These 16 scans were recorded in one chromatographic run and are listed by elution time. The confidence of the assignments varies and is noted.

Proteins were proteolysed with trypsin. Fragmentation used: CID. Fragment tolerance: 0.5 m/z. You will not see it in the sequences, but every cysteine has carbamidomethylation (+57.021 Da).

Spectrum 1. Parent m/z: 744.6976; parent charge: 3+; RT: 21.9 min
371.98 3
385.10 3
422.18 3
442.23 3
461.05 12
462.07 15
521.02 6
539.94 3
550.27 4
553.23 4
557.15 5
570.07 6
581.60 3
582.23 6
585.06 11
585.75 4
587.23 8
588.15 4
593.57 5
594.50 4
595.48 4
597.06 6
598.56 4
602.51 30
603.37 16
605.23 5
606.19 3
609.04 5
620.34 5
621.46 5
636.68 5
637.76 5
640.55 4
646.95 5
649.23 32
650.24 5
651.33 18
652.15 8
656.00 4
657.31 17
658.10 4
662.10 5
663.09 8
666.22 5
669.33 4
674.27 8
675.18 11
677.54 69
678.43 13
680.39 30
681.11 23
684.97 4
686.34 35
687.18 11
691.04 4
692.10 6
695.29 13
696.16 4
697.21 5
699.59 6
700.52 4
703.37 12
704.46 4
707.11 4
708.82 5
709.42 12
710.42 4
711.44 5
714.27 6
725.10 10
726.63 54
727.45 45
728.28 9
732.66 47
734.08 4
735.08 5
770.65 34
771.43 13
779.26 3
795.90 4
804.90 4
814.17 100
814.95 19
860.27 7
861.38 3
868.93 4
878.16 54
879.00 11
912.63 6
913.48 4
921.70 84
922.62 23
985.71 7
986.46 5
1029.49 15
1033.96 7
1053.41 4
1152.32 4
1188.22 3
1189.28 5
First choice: SSSQSQSSVGGAGAAGSRPATAGPR with an M+1 precursor - high, 99%
Molecular formula: C87H147N33O36
Calculated monoisotopic mass: 2230.0686 Da
Intensity explained: 42%
Bond coverage: 10 of 24
Precursor neutral mass: 2231.071 Da (M+1 peak)
Fragment matches: 585.06 y13(2+) | 605.23 b6 | 649.23 y15(2+) | 651.33 y7-18 or b16-18(2+) | 669.33 y7 | 675.18 b7-17 | 677.54 y16(2+) | 686.34 y23(3+) | 726.63 y17(2+) | 770.65 y18(2+) | 779.26 b8 | 814.17 y19(2+) | 878.16 y20(2+) | 921.70 y21(2+)

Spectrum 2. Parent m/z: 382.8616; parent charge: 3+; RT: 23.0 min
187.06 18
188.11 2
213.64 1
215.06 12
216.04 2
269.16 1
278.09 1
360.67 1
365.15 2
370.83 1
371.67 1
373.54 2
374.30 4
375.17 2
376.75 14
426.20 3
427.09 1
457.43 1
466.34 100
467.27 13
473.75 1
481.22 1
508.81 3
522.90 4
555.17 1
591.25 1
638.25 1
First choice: TLYNVEGGHR with an M+1 precursor - medium, 75%
Precursor neutral mass: 1145.563 Da (M+1 peak)
Fragment matches: 187.06 a2 | 215.06 b2 | 376.75 precursor-18(3+) | 426.20 y4 | 427.09 y4+i | 466.34 y8(2+) | 522.90 y9(2+)

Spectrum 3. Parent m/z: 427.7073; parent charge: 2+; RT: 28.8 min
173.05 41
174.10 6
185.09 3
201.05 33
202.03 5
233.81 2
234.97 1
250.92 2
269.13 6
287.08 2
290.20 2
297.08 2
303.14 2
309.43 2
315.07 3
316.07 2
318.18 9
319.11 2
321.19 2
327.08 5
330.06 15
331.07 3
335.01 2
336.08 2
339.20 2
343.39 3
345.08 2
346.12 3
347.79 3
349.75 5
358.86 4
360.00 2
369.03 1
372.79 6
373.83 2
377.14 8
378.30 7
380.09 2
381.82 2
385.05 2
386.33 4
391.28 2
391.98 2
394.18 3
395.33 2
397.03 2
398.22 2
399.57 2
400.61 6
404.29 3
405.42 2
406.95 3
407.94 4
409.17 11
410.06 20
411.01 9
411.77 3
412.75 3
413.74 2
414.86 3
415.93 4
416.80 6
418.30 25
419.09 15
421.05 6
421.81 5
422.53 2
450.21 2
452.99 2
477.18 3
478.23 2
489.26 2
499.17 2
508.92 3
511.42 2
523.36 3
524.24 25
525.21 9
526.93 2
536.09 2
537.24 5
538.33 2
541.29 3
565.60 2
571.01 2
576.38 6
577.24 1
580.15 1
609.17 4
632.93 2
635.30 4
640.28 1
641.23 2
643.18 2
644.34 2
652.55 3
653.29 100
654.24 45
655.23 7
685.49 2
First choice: SIEFSDR with an M+1 precursor - medium, 80%
Precursor neutral mass: 853.400 Da (M+1 peak)
Fragment matches: 173.05 a2 | 201.05 b2 | 290.20 y2 | 318.18 y5-18(2+) | 330.06 b3 | 377.14 y3 | 418.30 precursor-18(2+) | 477.18 b4 | 524.24 y4 | 525.21 y4+i | 653.29 y5 | 654.24 y5+i

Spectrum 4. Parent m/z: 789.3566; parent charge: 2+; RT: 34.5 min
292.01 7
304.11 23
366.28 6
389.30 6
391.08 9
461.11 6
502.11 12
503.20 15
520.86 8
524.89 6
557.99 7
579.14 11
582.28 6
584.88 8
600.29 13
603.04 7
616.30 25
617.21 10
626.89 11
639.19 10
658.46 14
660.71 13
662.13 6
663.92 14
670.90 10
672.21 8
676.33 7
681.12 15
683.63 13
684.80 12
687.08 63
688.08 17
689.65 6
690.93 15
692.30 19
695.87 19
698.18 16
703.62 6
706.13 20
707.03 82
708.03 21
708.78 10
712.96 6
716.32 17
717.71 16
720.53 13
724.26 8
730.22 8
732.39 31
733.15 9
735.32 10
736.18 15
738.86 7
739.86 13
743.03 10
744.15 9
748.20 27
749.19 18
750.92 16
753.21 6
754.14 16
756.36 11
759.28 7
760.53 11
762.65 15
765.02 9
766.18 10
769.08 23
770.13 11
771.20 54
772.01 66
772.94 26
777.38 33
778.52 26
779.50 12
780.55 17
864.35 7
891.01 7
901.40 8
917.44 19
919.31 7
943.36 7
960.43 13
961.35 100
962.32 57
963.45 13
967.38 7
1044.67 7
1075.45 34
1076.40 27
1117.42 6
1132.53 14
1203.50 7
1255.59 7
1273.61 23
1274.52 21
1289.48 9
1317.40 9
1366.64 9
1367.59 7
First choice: LPYQNPSPCTDER with an M+1 precursor - high, 98%
Molecular formula: C66H101N19O24S
Calculated monoisotopic mass: 1575.6988 Da
Intensity explained: 29%
Bond coverage: 8 of 12
Precursor neutral mass: 1576.699 Da (M+1 peak)
Fragment matches: 304.11 y2 | 389.30 y6(2+) | 502.11 b4 | 503.20 y4-17 | 616.30 b5 | 617.21 b5+i | 662.13 y5-18 | 732.39 y12(2+) | 759.28 y6-18 | 777.38 y6 | 864.35 y7 | 943.36 y8-18 | 961.35 y8 | 962.32 y8+i | 1075.45 y9 | 1076.40 y9+i | 1203.50 y10 | 1255.59 b11-18 | 1273.61 b11 | 1274.52 b11+i | 1366.64 y11 | 1367.59 y11+i

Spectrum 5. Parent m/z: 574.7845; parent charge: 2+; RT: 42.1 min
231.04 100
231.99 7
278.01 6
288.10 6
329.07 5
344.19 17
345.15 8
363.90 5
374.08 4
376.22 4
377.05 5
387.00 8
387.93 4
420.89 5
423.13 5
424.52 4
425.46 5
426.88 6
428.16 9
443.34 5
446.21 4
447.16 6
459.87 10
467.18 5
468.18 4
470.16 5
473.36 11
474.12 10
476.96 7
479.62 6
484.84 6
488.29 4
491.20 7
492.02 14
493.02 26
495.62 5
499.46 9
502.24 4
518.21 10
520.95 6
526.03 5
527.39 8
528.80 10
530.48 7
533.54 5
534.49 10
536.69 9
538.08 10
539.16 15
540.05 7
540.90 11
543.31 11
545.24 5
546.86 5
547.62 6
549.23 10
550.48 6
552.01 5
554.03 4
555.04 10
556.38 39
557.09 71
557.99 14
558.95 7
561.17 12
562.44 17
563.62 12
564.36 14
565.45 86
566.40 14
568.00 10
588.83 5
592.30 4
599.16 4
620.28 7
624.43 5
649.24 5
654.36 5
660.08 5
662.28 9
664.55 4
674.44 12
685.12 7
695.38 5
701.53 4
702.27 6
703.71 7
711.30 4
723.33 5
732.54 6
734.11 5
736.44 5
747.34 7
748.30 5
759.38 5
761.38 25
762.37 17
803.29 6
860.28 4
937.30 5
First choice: GDDVSLDTGLR with an M+1 precursor - high, 99%
Molecular formula: C46H78N14O20
Calculated monoisotopic mass: 1146.5517 Da
Intensity explained: 18%
Bond coverage: 6 of 10
Precursor neutral mass: 1147.554 Da (M+1 peak)
Fragment matches: 387.00 b4 | 428.16 y4-18 | 446.21 y4 | 543.31 y5-18 | 561.17 y5 | 565.45 precursor-18(2+) | 674.44 y6 | 702.27 b7 | 761.38 y7 | 803.29 b8 | 860.28 b9

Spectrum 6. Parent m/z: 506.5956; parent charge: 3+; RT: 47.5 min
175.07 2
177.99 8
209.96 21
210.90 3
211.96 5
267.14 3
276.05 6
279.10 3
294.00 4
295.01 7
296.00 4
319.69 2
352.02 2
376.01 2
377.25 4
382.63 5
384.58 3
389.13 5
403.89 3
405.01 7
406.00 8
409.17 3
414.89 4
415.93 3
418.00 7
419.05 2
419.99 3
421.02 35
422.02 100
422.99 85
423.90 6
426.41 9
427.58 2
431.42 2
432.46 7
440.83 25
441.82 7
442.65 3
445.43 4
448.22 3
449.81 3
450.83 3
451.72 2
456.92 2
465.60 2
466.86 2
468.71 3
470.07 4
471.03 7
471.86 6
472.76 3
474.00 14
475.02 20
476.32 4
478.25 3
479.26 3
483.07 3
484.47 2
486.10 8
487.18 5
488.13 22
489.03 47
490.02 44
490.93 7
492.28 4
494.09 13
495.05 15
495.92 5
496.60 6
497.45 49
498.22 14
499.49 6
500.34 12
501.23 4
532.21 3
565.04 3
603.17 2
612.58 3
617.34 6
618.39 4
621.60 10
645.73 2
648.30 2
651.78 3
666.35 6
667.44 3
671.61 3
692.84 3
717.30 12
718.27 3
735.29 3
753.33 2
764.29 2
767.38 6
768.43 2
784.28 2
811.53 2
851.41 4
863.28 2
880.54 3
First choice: no peptide assigned
Precursor neutral mass: 1516.765 Da

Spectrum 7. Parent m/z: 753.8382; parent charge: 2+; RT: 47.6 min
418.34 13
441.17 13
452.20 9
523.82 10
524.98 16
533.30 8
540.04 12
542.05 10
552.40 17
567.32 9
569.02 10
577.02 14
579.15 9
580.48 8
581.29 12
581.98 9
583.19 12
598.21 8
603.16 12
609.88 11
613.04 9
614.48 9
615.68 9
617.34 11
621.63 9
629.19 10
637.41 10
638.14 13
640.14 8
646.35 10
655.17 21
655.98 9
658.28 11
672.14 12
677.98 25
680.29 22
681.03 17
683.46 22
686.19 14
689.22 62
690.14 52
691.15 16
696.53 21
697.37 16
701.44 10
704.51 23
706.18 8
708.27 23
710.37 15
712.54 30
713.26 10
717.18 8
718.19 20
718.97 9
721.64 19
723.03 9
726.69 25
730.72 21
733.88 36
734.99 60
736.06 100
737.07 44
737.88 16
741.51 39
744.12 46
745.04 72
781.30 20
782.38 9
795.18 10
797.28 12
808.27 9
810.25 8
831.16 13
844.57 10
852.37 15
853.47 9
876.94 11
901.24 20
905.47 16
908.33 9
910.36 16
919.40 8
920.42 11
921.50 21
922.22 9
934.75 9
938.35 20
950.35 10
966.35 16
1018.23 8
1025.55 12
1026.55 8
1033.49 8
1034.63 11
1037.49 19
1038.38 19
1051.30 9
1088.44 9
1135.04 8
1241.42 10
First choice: YTGFANATFDQDR with an M+1 precursor - fairly high, 90%
Molecular formula: C66H92N18O23
Calculated monoisotopic mass: 1504.6583 Da
Intensity explained: 14%
Bond coverage: 8 of 12
Precursor neutral mass: 1505.662 Da (M+1 peak)
Fragment matches: 418.34 y3 | 441.17 a4 | 533.30 y4 | 680.29 y5 | 708.27 b7-17 | 744.12 precursor-18(2+) | 781.30 y6 | 782.38 y6+i | 808.27 b8-18 | 852.37 y7 | 853.47 y7+i | 966.35 y8 | 1037.49 y9 | 1088.44 b10 | 1241.42 y11

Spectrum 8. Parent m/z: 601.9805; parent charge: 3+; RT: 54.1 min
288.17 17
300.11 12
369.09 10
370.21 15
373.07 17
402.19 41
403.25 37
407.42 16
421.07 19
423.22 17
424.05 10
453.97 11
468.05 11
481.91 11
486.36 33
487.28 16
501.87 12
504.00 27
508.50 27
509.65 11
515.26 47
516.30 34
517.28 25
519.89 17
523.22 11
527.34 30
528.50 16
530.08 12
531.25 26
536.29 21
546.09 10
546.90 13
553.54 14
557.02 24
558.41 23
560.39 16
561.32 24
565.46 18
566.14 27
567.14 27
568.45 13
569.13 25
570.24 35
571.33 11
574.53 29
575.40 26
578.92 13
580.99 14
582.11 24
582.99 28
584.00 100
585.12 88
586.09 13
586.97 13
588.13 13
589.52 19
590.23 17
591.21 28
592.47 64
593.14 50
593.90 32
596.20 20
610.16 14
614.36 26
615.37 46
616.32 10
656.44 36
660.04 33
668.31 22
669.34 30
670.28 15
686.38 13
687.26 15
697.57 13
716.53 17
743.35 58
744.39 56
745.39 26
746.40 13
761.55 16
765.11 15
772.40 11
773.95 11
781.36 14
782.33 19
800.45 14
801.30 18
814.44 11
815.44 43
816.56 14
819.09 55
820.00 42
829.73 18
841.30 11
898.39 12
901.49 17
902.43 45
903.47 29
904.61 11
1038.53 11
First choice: AGEYAHVLGYSAVLPEK - high, 99%
Molecular formula: C83H126N20O25
Calculated monoisotopic mass: 1802.9203 Da
Intensity explained: 14%
Bond coverage: 7 of 16
Precursor neutral mass: 1802.920 Da
Peptide ends: one end was not made by the enzyme
Fragment matches: 373.07 y3 | 421.07 b4 or b8(2+) | 453.97 y8(2+) | 486.36 y4 | 531.25 b10(2+) | 596.20 precursor-18(3+) | 656.44 y6 | 660.04 b13(2+) | 716.53 b14(2+) | 743.35 y7 | 765.11 b15(2+) or y14-18(2+) | 773.95 y14(2+) | 841.30 b8 | 898.39 b9

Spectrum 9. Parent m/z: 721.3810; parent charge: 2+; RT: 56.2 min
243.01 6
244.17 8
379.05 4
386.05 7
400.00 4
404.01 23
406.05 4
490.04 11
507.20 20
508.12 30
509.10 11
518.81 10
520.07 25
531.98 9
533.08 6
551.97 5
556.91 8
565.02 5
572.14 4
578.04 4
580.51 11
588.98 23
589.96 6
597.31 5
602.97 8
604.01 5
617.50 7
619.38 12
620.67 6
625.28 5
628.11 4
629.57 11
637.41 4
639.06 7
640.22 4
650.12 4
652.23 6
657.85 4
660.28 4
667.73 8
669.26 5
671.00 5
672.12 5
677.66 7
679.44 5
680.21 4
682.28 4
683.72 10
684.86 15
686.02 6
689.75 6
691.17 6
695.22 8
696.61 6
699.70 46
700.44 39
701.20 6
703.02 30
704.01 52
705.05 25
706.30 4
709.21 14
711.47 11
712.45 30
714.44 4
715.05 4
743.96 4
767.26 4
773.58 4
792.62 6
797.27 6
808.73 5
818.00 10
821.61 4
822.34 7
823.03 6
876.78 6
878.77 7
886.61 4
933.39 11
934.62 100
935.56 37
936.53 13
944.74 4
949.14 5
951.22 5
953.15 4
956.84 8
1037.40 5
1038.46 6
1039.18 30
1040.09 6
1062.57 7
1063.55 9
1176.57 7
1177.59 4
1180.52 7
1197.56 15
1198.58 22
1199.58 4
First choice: TYNQPAFVYIPK with an M+1 precursor - high, 98%
Molecular formula: C70H101N15O18
Calculated monoisotopic mass: 1439.7449 Da
Intensity explained: 25%
Bond coverage: 5 of 11
Precursor neutral mass: 1440.747 Da (M+1 peak)
Fragment matches: 244.17 y2 | 490.04 b4-17 | 507.20 b4 | 531.98 y9(2+) | 588.98 y10(2+) | 619.38 y5 | 822.34 b7 | 934.62 y8 | 935.56 y8+i | 1062.57 y9 | 1176.57 y10 | 1177.59 y10+i | 1180.52 b10-17 | 1197.56 b10

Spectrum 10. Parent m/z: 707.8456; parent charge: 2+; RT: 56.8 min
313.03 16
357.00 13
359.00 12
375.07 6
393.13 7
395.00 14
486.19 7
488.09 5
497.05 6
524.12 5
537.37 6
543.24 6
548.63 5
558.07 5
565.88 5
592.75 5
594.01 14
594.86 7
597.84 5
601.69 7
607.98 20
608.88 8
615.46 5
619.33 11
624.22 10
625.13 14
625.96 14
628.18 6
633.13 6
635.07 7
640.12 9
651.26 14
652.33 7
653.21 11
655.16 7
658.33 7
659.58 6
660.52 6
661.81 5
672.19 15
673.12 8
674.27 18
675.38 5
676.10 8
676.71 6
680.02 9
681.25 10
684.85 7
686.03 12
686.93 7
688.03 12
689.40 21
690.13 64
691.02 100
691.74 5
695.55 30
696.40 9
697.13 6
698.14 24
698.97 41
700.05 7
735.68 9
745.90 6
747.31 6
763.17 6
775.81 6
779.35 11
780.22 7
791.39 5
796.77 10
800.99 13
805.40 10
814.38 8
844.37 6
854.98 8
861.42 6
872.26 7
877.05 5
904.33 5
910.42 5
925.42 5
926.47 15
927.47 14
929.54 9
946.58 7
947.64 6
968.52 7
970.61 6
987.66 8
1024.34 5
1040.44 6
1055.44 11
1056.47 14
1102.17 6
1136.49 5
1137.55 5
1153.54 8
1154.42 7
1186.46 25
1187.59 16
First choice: INMEFQNYINK with an M+1 precursor - high, 98%
Molecular formula: C63H96N16O19S
Calculated monoisotopic mass: 1412.6758 Da
Intensity explained: 19%
Bond coverage: 8 of 10
Precursor neutral mass: 1413.677 Da (M+1 peak)
Fragment matches: 359.00 b3 | 488.09 b4 | 537.37 y4 | 594.01 y9(2+) | 635.07 b5 | 651.26 y5 | 652.33 y5+i | 698.14 precursor-18(2+) | 763.17 b6 | 779.35 y6 | 780.22 y6+i | 926.47 y7 | 1040.44 b8 | 1055.44 y8 | 1136.49 b9-17 | 1153.54 b9 | 1154.42 b9+i | 1186.46 y9 | 1187.59 y9+i

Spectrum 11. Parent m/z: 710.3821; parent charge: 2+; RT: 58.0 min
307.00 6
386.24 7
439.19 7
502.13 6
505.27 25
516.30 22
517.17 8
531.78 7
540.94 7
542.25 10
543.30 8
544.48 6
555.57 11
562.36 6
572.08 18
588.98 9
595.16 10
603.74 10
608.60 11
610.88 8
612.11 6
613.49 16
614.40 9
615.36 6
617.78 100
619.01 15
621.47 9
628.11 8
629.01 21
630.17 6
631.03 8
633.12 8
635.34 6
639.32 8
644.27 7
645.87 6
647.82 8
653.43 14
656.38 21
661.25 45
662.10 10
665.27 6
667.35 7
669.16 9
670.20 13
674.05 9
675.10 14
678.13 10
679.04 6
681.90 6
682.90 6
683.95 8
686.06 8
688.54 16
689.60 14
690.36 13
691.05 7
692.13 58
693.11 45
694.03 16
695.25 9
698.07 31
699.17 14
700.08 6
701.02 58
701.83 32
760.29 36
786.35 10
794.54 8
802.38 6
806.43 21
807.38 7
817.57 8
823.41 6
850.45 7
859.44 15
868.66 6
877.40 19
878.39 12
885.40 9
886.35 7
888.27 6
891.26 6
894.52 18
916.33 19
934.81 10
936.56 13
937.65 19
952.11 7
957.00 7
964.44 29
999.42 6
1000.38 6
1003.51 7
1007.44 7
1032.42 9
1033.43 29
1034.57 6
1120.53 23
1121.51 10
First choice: LVDTLAGDTLLCK with an M+1 precursor - high, 98%
Molecular formula: C61H107N15O21S
Calculated monoisotopic mass: 1417.7487 Da
Intensity explained: 15%
Bond coverage: 4 of 12
Precursor neutral mass: 1418.750 Da (M+1 peak)
Fragment matches: 516.30 y4-17 | 517.17 y4-17+i | 542.25 b5 | 613.49 b6 | 670.20 b7 | 701.02 precursor-18(2+) | 806.43 y7 | 807.38 y7+i | 859.44 y8-18 | 877.40 y8 | 878.39 y8+i | 999.42 b10

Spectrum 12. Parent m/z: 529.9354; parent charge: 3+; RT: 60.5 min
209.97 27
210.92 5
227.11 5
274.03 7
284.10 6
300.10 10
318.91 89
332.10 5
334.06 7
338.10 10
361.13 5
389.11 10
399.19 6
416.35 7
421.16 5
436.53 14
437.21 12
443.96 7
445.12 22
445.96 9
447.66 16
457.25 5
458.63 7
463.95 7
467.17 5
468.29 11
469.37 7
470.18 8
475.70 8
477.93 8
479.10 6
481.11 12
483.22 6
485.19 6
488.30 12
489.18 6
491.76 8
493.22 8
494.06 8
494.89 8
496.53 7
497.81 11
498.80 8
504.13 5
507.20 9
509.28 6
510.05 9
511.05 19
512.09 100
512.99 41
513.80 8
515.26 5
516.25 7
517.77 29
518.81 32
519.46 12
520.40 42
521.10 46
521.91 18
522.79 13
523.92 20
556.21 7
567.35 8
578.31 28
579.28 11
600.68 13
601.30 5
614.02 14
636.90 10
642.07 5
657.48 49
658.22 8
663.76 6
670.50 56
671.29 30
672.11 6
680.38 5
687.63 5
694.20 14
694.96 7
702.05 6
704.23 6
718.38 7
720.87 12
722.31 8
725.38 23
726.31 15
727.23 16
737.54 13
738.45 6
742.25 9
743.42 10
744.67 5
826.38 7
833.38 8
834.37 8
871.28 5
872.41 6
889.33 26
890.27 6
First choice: LCIFEDLEVPSHK with an M+1 precursor - medium, 70%
Precursor neutral mass: 1586.784 Da (M+1 peak)
Fragment matches: 274.03 b2 | 468.29 y4 | 511.05 b8(2+) | 516.25 b4-18 | 523.92 precursor-18(3+) | 567.35 y5 | 657.48 y11(2+) | 720.87 b12(2+) | 737.54 y12(2+)

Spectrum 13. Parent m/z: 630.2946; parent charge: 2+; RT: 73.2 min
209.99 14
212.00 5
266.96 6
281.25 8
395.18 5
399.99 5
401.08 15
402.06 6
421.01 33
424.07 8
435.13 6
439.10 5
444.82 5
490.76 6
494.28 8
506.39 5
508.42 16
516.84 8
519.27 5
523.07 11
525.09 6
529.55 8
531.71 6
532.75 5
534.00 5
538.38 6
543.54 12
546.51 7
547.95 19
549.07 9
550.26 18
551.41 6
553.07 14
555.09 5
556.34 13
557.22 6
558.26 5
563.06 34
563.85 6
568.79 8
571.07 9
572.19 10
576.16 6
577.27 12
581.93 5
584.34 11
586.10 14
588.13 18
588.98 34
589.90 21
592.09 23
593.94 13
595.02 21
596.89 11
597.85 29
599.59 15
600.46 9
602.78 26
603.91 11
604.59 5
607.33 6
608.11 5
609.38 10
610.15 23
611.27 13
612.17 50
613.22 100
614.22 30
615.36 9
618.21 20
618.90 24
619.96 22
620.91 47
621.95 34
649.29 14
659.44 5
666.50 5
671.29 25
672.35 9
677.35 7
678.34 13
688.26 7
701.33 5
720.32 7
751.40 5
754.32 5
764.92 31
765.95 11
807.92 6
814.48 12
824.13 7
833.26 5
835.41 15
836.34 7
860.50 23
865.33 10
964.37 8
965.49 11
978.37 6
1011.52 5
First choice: M[+15.9949]FEDAVDLFR with an M+1 precursor - fairly high, 85%
Molecular formula: C56H83N13O18S
Calculated monoisotopic mass: 1257.5700 Da
Intensity explained: 13%
Bond coverage: 7 of 9
Precursor neutral mass: 1258.575 Da (M+1 peak)
Fragment matches: 424.07 b3 | 435.13 y3 | 550.26 y4 | 551.41 y4+i | 556.34 y9(2+) | 610.15 b5 | 620.91 precursor-18(2+) | 649.29 y5 | 720.32 y6 | 835.41 y7 | 836.34 y7+i | 964.37 y8

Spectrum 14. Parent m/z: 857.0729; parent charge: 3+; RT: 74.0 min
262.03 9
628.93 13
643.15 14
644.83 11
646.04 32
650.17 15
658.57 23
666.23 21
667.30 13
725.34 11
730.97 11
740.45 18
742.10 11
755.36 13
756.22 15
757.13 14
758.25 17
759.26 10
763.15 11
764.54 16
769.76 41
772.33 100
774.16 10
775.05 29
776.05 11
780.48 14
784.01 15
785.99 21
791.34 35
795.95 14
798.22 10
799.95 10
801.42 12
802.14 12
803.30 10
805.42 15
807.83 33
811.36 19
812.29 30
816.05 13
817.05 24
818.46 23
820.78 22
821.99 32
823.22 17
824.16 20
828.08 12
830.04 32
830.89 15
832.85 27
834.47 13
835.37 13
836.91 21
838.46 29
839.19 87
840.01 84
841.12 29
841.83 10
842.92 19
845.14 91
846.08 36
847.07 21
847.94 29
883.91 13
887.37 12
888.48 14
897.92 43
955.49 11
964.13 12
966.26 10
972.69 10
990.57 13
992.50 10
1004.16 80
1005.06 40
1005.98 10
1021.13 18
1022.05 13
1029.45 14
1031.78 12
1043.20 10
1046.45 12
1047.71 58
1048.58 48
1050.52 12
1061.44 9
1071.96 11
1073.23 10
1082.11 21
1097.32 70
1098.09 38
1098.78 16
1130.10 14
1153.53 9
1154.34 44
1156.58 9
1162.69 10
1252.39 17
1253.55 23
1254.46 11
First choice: MREEGISPTTTIYTTMIDSMYK with an M+1 precursor - medium, 75%
Precursor neutral mass: 2568.197 Da (M+1 peak)
Fragment matches: 643.15 y5 | 740.45 b13(2+) | 756.22 y6 | 791.34 b14(2+) | 887.37 y7 | 897.92 b16-18(2+) | 1021.13 b18(2+) | 1130.10 b20(2+) | 1252.39 y10

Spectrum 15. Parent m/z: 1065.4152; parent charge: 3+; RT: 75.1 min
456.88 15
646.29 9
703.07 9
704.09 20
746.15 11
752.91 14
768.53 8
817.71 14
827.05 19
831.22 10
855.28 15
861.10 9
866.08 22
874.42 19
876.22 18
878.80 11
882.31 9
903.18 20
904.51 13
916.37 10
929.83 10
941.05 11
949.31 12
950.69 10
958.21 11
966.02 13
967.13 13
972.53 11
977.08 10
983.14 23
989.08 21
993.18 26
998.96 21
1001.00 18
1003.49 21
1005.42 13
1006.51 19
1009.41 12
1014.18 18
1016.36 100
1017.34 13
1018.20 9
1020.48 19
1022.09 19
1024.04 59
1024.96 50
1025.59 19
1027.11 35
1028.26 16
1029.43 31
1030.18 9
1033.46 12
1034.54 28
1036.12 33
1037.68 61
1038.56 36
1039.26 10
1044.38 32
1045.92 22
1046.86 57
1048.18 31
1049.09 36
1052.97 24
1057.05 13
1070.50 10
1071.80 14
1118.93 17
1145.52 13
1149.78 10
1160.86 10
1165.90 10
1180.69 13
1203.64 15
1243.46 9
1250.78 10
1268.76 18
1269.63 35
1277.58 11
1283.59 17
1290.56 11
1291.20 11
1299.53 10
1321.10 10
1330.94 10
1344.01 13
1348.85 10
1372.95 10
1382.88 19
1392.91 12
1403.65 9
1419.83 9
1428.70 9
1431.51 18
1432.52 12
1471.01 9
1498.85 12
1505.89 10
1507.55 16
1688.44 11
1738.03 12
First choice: EDLAALEKDYEEVGAEGGDDEDGEEDDDY with an M+2 precursor - low, 50%
Precursor neutral mass: 3193.224 Da (M+2 peak)
Fragment matches: 704.09 b12(2+) | 817.71 b15(2+) | 1277.58 b11 | 1290.56 y23(2+) | 1505.89 b13 or b28(2+)

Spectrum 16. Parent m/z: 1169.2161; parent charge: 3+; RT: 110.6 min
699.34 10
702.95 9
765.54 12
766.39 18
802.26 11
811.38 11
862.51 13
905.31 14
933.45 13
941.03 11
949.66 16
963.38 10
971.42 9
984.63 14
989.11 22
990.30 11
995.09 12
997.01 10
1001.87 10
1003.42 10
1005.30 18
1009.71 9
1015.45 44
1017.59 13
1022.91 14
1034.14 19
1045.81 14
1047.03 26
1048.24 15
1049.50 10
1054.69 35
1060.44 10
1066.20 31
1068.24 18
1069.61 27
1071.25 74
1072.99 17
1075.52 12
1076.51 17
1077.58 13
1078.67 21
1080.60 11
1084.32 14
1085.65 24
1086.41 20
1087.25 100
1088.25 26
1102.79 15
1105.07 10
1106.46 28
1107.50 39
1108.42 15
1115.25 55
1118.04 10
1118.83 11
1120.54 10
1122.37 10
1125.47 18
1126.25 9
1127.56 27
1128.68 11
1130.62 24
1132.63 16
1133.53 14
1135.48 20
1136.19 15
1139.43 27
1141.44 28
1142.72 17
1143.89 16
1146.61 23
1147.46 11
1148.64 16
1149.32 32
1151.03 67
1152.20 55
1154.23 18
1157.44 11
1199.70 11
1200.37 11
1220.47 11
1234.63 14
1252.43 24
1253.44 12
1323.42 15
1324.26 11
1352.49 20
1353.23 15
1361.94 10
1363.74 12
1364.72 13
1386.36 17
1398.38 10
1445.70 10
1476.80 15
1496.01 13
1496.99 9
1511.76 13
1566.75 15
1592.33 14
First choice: EAFVDDDFELAAELYTQAIEAGPATAELYADR with an M+1 precursor - medium, 65%
Precursor neutral mass: 3504.626 Da (M+1 peak)
Fragment matches: 766.39 y6 | 1015.45 b18(2+) | 1071.25 b19(2+) | 1106.46 y10 | 1136.19 b20(2+) | 1234.63 y12 | 1252.43 b11 | 1253.44 b11+i | 1363.74 y13 | 1476.80 y14